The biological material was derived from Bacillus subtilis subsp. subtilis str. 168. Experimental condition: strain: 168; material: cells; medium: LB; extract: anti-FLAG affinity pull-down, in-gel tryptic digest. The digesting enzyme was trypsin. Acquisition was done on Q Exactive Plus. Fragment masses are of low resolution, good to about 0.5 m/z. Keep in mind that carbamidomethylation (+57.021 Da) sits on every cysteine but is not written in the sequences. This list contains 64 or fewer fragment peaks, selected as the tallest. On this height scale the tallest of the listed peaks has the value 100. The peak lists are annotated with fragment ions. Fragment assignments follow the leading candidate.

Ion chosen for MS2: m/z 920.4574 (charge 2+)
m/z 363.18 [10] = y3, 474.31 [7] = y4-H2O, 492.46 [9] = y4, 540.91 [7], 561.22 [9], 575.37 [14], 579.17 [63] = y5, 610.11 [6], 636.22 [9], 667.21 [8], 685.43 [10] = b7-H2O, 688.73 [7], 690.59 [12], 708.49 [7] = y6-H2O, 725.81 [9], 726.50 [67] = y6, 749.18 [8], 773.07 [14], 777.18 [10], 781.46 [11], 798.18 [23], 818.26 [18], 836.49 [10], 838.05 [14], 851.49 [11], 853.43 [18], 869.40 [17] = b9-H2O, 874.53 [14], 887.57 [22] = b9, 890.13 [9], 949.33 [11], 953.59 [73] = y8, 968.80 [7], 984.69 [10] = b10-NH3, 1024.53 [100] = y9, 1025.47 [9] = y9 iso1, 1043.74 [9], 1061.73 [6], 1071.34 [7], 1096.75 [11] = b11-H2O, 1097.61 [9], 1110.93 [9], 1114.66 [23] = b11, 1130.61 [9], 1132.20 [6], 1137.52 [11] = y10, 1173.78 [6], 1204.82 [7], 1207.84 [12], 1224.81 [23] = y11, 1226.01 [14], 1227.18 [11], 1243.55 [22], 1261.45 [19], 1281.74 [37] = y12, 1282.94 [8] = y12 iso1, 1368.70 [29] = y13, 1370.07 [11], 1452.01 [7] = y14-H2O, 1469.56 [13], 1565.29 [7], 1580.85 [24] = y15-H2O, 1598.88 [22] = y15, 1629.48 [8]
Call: IQETSGSIANLFSETSR [secure]
Elemental formula: C77H126N22O30
Mass error: -0.4 ppm
Explained intensity: 57%
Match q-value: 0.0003
Organism: Bacillus subtilis
Residues the ladder does not order: I1-Q2, E3-T4, N10-L11, T15-R17